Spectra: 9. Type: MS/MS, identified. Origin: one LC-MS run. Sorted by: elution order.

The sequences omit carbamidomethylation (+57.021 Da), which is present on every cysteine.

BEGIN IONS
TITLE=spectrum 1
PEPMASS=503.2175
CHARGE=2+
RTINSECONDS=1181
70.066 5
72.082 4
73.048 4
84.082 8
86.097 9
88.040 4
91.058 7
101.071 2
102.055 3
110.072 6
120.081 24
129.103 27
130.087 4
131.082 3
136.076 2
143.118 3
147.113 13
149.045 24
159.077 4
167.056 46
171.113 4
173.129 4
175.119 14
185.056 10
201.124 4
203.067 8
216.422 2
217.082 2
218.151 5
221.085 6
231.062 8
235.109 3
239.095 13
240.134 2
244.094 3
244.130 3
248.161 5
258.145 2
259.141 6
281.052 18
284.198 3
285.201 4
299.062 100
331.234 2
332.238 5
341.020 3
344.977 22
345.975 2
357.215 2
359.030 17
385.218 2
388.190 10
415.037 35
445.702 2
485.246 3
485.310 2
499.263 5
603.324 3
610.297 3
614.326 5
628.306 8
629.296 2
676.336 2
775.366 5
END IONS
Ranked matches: {"DDFENHTK": "almost certain"}
Monoisotopic mass: 1004.4199 Da; Explained intensity: 25%; Species: Ectocarpus siliculosus
Marked peaks:
m/z 84.082: imm K-NH3
m/z 88.040: a1
m/z 102.055: imm E
m/z 110.072: imm H
m/z 120.081: imm F
m/z 129.103: y1-H2O
m/z 130.087: y1-NH3
m/z 147.113: y1
m/z 203.067: a2
m/z 231.062: b2
m/z 248.161: y2
m/z 385.218: y3
m/z 388.190: y6^2
m/z 445.702: y7^2
m/z 499.263: y4
m/z 610.297: y5-H2O
m/z 628.306: y5
m/z 775.366: y6

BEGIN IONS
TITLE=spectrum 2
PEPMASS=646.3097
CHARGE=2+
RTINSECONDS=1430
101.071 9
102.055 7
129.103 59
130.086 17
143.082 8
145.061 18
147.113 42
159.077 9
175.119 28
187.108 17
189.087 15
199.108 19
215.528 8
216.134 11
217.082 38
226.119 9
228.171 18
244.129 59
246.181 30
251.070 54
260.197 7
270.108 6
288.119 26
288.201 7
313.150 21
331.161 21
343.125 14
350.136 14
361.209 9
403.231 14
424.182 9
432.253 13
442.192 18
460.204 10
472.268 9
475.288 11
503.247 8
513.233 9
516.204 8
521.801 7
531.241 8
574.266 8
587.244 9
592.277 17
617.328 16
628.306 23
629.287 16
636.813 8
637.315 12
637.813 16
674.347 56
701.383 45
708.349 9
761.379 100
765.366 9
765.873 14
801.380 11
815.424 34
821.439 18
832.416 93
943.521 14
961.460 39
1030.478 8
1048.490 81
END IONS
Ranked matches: {"SGVSEASGGQADVK": "almost certain"}
Monoisotopic mass: 1290.6052 Da; Explained intensity: 64%; Species: Ectocarpus siliculosus
Marked peaks:
m/z 101.071: imm Q
m/z 102.055: imm E
m/z 129.103: y1-H2O
m/z 130.086: y1-NH3
m/z 145.061: b2
m/z 147.113: y1
m/z 159.077: int AS
m/z 187.108: int VS
m/z 189.087: int SE-CO
m/z 216.134: a3
m/z 217.082: int SE
m/z 226.119: b3-H2O
m/z 228.171: y2-H2O
m/z 244.129: b3
m/z 246.181: y2
m/z 270.108: int SEA-H2O
m/z 288.119: int SEA
m/z 313.150: b4-H2O
m/z 331.161: b4
m/z 361.209: y3
m/z 442.192: b5-H2O
m/z 460.204: b5
m/z 503.247: a6
m/z 513.233: b6-H2O
m/z 531.241: b6
m/z 617.328: y6
m/z 674.347: y7
m/z 761.379: y8
m/z 832.416: y9
m/z 961.460: y10
m/z 1030.478: y11-H2O
m/z 1048.490: y11

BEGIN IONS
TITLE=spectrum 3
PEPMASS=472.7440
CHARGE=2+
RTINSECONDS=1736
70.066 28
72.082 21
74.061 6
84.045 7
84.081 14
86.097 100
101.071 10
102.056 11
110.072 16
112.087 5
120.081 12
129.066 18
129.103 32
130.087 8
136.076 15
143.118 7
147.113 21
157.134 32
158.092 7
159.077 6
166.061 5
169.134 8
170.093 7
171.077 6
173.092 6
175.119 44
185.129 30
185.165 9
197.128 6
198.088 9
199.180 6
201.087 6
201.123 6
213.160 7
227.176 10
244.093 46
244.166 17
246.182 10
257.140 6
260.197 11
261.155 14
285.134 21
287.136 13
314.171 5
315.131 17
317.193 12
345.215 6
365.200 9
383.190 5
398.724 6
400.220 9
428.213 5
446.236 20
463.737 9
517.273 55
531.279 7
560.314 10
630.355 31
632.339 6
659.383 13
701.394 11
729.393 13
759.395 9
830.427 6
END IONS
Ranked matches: {"AGDALAEAAR": "almost certain"}
Monoisotopic mass: 943.4723 Da; Explained intensity: 47%; Species: Ectocarpus siliculosus
Marked peaks:
m/z 84.045: imm E-H2O
m/z 86.097: imm L/I
m/z 101.071: a2
m/z 102.056: imm E
m/z 112.087: imm R-NH3
m/z 129.066: b2
m/z 158.092: y1-NH3
m/z 173.092: int AE-CO
m/z 175.119: y1
m/z 201.087: int AE
m/z 244.093: b3
m/z 287.136: a4
m/z 315.131: b4
m/z 317.193: y3
m/z 400.220: a5
m/z 428.213: b5
m/z 446.236: y4
m/z 463.737: precursor-H2O^2
m/z 517.273: y5
m/z 630.355: y6
m/z 701.394: y7
Likely also present: IAEVADTPK, charge 2, m/z 472.26; its peaks: y1 147.113, b2 185.129, y2 244.166, b3 314.171, y3 345.215, y5 531.279, y8 830.427

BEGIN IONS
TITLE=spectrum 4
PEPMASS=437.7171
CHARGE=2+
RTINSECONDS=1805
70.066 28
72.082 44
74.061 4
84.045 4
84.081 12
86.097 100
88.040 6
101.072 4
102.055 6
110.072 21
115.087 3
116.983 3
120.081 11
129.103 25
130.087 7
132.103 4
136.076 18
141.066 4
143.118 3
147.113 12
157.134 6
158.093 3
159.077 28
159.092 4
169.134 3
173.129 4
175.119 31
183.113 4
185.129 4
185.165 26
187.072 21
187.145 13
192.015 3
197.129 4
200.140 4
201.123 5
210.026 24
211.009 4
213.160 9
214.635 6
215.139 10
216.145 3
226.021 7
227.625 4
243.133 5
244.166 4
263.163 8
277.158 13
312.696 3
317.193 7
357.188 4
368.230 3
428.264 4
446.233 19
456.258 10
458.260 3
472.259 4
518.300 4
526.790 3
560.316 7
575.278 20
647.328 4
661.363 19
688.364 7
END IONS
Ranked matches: {"DALEEAAR": "almost certain"}
Monoisotopic mass: 873.4192 Da; Explained intensity: 36%; Species: Ectocarpus siliculosus
Marked peaks:
m/z 84.045: imm E-H2O
m/z 86.097: imm L/I
m/z 88.040: a1
m/z 102.055: imm E
m/z 158.093: y1-NH3
m/z 159.077: a2
m/z 175.119: y1
m/z 187.072: b2
m/z 317.193: y3
m/z 446.233: y4
m/z 575.278: y5
m/z 688.364: y6

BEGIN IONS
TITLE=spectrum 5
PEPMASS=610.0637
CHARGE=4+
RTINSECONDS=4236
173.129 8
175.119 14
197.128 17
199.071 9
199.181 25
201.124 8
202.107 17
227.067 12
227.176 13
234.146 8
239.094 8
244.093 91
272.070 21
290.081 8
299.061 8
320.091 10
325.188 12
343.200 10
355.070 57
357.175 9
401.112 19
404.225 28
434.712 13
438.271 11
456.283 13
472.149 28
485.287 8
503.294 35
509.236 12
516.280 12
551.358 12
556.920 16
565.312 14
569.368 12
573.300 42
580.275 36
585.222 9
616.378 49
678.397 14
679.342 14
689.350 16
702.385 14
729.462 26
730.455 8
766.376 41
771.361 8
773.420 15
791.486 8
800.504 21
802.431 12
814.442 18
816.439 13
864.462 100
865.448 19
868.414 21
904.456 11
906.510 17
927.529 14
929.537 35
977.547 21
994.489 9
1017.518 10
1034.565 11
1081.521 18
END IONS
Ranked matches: {"IIGATIVGAGAGDM(ox)ISEVSVAM(ox)QSK": "highly likely"}
Monoisotopic mass: 2436.2240 Da; Explained intensity: 21%; Species: Ectocarpus siliculosus
Marked peaks:
m/z 199.181: a2
m/z 227.176: b2
m/z 234.146: y2
m/z 438.271: b5-H2O
m/z 456.283: b5
m/z 509.236: y4
m/z 516.280: y5-CH4SO
m/z 551.358: b6-H2O
m/z 569.368: b6
m/z 580.275: y5
m/z 679.342: y6
m/z 766.376: y7
m/z 865.448: y8
m/z 994.489: y9
m/z 1017.518: y10-CH4SO
m/z 1081.521: y10
Likely also present: DAGADLLLNYR, charge 2, m/z 610.82; its peaks: y1 175.119, b3 244.093, y4 565.312, y5 678.397, y7 906.510, y8 977.547, y9 1034.565

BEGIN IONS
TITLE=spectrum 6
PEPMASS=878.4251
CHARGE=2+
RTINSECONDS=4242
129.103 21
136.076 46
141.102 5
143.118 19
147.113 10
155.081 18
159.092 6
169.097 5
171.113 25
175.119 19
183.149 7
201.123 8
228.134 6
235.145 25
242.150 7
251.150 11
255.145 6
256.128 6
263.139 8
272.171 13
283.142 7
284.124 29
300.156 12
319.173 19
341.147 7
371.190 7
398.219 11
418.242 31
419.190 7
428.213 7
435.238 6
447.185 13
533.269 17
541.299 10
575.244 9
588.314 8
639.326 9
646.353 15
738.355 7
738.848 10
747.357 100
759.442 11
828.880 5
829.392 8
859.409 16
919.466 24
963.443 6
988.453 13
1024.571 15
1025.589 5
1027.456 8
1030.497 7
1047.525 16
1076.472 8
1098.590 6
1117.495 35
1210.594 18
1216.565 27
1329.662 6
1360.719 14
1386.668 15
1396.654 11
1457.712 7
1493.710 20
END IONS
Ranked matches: {"VYPGEYQCLLDVGSR": "almost certain"}
Monoisotopic mass: 1754.8298 Da; Explained intensity: 52%; Species: Ectocarpus siliculosus
Marked peaks:
m/z 136.076: imm Y
m/z 155.081: int PG
m/z 175.119: y1
m/z 235.145: a2
m/z 263.139: b2
m/z 284.124: int PGE
m/z 319.173: y3
m/z 418.242: y4
m/z 447.185: int YPGE
m/z 533.269: y5
m/z 575.244: int PGEYQ
m/z 646.353: y6
m/z 738.355: y13-H2O^2
m/z 738.848: y13-NH3^2
m/z 747.357: y13^2
m/z 759.442: y7
m/z 919.466: y8
m/z 1030.497: y9-NH3
m/z 1047.525: y9
m/z 1210.594: y10
m/z 1396.654: y12
m/z 1493.710: y13

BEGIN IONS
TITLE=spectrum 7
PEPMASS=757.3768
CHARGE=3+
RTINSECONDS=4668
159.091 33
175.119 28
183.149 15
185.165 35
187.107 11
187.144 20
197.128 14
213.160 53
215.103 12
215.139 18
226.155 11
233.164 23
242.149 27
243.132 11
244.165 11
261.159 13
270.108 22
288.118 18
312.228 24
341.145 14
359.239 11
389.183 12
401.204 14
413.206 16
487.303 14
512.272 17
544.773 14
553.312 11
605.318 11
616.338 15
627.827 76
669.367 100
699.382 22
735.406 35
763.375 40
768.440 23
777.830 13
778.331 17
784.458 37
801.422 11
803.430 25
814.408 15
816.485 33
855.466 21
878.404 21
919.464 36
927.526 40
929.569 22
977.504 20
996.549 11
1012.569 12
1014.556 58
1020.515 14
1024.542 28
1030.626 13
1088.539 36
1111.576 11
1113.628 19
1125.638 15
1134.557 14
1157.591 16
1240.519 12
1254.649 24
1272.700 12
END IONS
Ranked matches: {"VDYTLMTIGAANTGVM(ox)EQALR": "highly likely"}
Monoisotopic mass: 2269.1083 Da; Explained intensity: 16%; Species: Ectocarpus siliculosus
Marked peaks:
m/z 175.119: y1
m/z 187.107: a2
m/z 215.103: b2
m/z 359.239: y3
m/z 487.303: y4
m/z 616.338: y5
m/z 699.382: y6-CH4SO
m/z 763.375: y6
m/z 855.466: y8-CH4SO
m/z 919.464: y8
m/z 1020.515: y9
m/z 1134.557: y10

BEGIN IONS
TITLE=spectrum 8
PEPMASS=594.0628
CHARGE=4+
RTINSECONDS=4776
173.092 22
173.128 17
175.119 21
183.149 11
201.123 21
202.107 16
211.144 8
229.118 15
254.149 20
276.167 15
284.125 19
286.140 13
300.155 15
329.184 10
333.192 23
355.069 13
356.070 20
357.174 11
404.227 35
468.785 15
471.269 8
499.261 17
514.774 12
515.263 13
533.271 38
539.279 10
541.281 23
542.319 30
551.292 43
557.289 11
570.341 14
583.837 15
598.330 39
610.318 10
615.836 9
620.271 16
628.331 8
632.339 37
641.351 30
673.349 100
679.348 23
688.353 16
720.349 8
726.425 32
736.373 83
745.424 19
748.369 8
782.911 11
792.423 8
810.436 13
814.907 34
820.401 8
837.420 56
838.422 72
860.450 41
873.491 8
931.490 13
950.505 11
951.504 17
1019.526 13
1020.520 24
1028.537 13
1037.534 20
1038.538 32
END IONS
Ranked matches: {"RDGGLVKPLFM(ox)DPADLVEAWK": "almost certain"}
Monoisotopic mass: 2372.2199 Da; Explained intensity: 41%; Species: Ectocarpus siliculosus
Marked peaks:
m/z 284.125: int DPA
m/z 300.155: int ADL
m/z 333.192: y2
m/z 404.227: y3
m/z 468.785: b9^2
m/z 471.269: a5
m/z 499.261: b5
m/z 514.774: y9^2
m/z 515.263: y4-H2O
m/z 533.271: y4
m/z 542.319: b10^2
m/z 598.330: b6
m/z 615.836: b11^2
m/z 620.271: int PLFM(ox)D
m/z 632.339: y5
m/z 673.349: b12^2
m/z 726.425: b7
m/z 745.424: y6
m/z 814.907: b15^2
m/z 860.450: y7
m/z 931.490: y8
m/z 1028.537: y9

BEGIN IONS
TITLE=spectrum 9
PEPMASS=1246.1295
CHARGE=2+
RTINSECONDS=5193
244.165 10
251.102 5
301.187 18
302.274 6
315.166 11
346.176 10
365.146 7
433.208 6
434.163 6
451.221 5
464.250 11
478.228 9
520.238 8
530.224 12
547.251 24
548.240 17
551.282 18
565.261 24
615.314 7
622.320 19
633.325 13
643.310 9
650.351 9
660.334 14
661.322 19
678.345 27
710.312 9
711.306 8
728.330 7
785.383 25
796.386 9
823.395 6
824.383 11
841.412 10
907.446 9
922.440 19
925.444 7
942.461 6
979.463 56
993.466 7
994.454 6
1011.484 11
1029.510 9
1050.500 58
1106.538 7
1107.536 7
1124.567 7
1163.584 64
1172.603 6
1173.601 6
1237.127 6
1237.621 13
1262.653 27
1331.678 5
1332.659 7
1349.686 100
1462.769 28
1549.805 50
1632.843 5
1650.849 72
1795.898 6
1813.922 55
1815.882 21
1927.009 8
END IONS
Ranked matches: {"LSYSNLYTSISVLAGHYASYGPK": "almost certain"}
Monoisotopic mass: 2490.2431 Da; Explained intensity: 83%; Species: Ectocarpus siliculosus
Marked peaks:
m/z 244.165: y2
m/z 251.102: int SY
m/z 301.187: y3
m/z 315.166: int SNL
m/z 346.176: b3-H2O
m/z 365.146: int YSN
m/z 433.208: b4-H2O
m/z 451.221: b4
m/z 464.250: y4
m/z 478.228: int YSNL
m/z 547.251: b5-H2O
m/z 548.240: b5-NH3
m/z 551.282: y5
m/z 565.261: b5
m/z 622.320: y6
m/z 650.351: a6
m/z 660.334: b6-H2O
m/z 661.322: b6-NH3
m/z 678.345: b6
m/z 785.383: y7
m/z 823.395: b7-H2O
m/z 824.383: b7-NH3
m/z 841.412: b7
m/z 922.440: y8
m/z 942.461: b8
m/z 979.463: y9
m/z 1011.484: b9-H2O
m/z 1050.500: y10
m/z 1163.584: y11
m/z 1237.127: precursor-H2O^2
m/z 1237.621: precursor-NH3^2
m/z 1262.653: y12
m/z 1331.678: y13-H2O
m/z 1332.659: y13-NH3
m/z 1349.686: y13
m/z 1462.769: y14
m/z 1549.805: y15
m/z 1632.843: y16-H2O
m/z 1650.849: y16
m/z 1795.898: y17-H2O
m/z 1813.922: y17
m/z 1927.009: y18

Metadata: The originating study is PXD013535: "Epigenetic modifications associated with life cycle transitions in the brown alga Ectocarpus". The sample was obtained from Ectocarpus siliculosus. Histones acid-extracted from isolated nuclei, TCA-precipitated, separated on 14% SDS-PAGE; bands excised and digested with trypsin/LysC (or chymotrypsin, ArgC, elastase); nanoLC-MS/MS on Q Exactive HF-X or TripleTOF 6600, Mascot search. Cleavage enzyme: trypsin. Note that the data were acquired on Q Exactive HF-X with HCD fragmentation.